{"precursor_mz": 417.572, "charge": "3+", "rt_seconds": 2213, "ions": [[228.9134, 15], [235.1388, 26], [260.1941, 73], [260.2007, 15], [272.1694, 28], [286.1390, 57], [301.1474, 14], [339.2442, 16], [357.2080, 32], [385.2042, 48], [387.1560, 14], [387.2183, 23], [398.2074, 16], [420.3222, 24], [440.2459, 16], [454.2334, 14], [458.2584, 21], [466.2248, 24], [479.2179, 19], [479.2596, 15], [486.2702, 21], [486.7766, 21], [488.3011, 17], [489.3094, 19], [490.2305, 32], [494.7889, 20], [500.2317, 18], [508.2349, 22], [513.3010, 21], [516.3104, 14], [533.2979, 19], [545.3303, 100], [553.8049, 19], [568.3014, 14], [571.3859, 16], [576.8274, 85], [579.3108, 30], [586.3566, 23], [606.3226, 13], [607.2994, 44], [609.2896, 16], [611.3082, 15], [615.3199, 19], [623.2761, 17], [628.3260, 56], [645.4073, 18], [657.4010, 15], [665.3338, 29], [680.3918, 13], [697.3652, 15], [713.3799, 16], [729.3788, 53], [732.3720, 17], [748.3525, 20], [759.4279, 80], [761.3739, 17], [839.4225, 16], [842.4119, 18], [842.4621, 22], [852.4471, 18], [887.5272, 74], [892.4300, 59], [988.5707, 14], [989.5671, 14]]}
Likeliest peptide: VYTKDVGIDIK
Match probability: 99%
Other possibilities: none close
Modifications: none
Monoisotopic mass: 1249.6918 Da
Matched intensity: 34%
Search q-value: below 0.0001
Precursor neutral mass: 1249.694 Da
Stretches of unproven order: V1-Y2, I8-D9, I10-K11
What each peak is: 260.1941 is y(2), 286.1390 is int(GID), 357.2080 is y(3)-H2O, 486.2702 is y(9)-NH3 2+, 486.7766 is y(9)-NH3 2+ M+1, 488.3011 is y(4), 494.7889 is y(9) 2+, 545.3303 is y(5), 579.3108 is a(5), 607.2994 is b(5), 759.4279 is y(7), 887.5272 is y(8), 988.5707 is y(9), 989.5671 is y(9) M+1

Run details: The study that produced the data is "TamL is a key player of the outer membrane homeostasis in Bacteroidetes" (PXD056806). Source species: Flavobacterium johnsoniae. Protein digestion was performed with trypsin. The data come from timsTOF Pro.